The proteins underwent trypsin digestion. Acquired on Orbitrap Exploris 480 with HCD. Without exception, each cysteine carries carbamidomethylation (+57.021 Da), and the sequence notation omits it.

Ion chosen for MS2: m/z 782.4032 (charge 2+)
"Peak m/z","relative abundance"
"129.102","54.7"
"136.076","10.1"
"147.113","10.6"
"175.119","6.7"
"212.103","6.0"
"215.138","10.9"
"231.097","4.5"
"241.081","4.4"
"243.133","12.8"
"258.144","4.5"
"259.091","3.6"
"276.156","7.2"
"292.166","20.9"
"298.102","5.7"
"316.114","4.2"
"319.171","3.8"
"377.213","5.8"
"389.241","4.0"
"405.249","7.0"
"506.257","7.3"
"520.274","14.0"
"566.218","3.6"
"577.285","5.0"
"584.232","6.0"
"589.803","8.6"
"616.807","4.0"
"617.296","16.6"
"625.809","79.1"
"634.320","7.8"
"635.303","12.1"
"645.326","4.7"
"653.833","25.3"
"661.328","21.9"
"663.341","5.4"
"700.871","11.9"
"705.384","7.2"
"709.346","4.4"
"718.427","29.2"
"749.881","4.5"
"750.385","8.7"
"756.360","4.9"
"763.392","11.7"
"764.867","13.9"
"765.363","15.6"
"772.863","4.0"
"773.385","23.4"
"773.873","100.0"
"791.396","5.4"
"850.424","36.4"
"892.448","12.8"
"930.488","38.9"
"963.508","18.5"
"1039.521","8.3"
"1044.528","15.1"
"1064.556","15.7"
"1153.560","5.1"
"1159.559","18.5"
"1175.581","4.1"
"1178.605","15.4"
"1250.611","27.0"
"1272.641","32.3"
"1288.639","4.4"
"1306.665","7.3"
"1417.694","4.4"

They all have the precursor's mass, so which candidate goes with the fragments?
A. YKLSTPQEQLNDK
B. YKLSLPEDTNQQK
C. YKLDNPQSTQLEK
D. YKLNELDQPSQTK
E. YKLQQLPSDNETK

C
Ion matches (b and y): 8 for A, 9 for B, 17 for C, 8 for D and 8 for E.

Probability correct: 99%
Fragment annotation:
* 129.10 = y1-H2O
* 930.49 = y8
* 1272.64 = y11
* 292.17 = b2
* 1159.56 = y10
* 617.30 = b5-NH3
* 1044.53 = y9
* 520.27 = b4
* 700.87 = y12++
* 147.11 = y1
* 136.08 = imm Y
* 634.32 = b5
* 705.38 = y6
* 276.16 = y2
* 405.25 = b3
* 258.14 = y2-H2O
* 709.35 = b12++
* 1288.64 = b11
* 1417.69 = b12
* 1175.58 = b10
* 389.24 = y3